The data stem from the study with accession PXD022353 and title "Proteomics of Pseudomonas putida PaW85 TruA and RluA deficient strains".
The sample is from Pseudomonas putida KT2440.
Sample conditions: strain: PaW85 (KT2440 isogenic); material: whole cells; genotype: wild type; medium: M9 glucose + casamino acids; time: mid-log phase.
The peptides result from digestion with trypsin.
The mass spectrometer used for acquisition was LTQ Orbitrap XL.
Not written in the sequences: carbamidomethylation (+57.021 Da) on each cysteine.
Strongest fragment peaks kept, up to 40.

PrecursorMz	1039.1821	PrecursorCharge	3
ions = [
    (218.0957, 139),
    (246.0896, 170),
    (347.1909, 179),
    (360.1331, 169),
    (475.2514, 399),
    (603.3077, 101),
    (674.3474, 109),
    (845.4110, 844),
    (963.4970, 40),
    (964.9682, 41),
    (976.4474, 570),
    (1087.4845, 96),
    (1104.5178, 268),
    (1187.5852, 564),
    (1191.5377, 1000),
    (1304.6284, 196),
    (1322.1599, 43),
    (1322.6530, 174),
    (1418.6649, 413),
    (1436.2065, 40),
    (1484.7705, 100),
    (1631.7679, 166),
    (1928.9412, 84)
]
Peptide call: NMGGLGGLMDKLPSIGGVNLSQMGNAQGAAEK
Chance of being right: 0.90
Mods: none; Molecular formula: C129H219N39O44S3; Explained intensity: 96%; Organism: Pseudomonas putida
Ions assigned: y3 +AEK (347.19), y5 +GA (475.25), y6 +Q (603.31), y7 +A (674.35), y9 +GN (845.41), y10 +M (976.45), y11 +Q (1104.52), y12 +S (1191.54), y13 +L (1304.63), y14 +N (1418.66), y17 +GGV (1631.77), y20 +PSI (1928.94), y20++ (964.97), y27++ (1322.16), b2 +NM (246.09), b4 +GG (360.13), b12 (1187.59), b15 +PSI (1484.77), y11-NH3 (1087.48), a2 (218.10)